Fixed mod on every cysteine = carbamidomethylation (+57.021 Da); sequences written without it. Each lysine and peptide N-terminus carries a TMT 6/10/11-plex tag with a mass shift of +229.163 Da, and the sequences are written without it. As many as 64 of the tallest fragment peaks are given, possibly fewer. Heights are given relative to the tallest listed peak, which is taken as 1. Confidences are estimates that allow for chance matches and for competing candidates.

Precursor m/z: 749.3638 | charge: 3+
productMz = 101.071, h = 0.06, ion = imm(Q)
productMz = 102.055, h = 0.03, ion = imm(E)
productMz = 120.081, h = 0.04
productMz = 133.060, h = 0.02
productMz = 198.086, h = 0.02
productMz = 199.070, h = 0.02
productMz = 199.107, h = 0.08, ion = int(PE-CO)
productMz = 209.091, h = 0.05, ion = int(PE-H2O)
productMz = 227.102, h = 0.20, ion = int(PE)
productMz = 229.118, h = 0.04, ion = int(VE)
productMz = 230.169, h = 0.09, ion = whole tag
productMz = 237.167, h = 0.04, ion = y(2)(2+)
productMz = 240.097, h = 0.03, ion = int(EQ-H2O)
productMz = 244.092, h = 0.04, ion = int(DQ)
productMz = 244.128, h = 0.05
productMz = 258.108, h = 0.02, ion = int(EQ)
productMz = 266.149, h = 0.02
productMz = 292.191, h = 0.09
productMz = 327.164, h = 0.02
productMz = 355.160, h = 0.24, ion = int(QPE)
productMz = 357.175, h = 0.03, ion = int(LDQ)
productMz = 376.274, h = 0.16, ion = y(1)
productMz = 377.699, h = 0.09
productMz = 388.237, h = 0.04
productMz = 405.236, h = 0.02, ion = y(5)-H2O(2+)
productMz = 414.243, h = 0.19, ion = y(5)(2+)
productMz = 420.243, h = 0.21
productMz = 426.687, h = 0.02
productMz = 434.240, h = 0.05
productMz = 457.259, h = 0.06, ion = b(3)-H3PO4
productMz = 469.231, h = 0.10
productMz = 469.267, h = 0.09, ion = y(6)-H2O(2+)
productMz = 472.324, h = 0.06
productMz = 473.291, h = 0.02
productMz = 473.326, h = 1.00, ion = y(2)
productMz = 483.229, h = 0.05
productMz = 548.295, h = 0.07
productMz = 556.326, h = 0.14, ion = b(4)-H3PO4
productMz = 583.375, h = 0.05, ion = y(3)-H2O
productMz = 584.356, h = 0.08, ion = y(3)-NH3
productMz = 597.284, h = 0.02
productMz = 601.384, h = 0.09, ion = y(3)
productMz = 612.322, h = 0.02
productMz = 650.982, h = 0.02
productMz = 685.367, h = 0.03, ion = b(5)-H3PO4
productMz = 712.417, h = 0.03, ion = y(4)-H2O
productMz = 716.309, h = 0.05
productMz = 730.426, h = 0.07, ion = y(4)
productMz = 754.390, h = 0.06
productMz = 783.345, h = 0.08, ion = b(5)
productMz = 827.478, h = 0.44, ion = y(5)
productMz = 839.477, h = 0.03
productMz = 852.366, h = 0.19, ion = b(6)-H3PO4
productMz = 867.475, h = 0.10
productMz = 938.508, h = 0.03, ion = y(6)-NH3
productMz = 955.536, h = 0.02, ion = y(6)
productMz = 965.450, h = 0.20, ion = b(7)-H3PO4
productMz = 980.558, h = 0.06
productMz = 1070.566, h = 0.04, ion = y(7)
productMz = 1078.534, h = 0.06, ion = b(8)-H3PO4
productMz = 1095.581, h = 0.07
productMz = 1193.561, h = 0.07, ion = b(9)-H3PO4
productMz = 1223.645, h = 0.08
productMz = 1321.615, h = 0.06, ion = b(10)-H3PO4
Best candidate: S[Phospho]ASVES[Phospho]LLDQPEQPK
Match probability: 55%
Other candidates: SAS[Phospho]VES[Phospho]LLDQPEQPK (40%)
Protein match: Protein Shroom1 (shroom1, A0A0R4ITP7)
Residues: 767-781
Protein's organism: Danio rerio
Observed mass: 2245.070 Da

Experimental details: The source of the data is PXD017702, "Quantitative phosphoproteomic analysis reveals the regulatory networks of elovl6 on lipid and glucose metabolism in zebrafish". The sample under study is from Danio rerio. Sample details: material: liver; extract: IMAC phosphopeptide enrichment; tmt mix: wild type and elovl6 knockout livers. The proteins underwent trypsin digestion. The mass spectrometer used was Q Exactive Plus, with HCD as the fragmentation method.